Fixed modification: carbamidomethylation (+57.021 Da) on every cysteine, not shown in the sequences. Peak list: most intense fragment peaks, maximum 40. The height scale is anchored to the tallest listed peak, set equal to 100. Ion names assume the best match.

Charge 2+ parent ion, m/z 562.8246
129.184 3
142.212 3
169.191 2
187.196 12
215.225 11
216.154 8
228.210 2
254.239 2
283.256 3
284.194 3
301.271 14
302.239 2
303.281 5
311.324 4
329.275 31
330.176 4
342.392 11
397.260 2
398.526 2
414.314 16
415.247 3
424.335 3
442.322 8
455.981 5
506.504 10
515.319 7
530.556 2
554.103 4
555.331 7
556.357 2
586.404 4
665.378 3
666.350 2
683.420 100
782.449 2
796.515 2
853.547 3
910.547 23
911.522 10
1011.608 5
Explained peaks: 665.38 = y6-H2O; 666.35 = y6-NH3
What it could be:
  ITGGLPAPDRK, probability 60%
  another sequence or form, probability 40%

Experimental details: Experimental condition: run type: standard. Ion dissociation was performed by HCD. Origin: chemical peptide synthesis.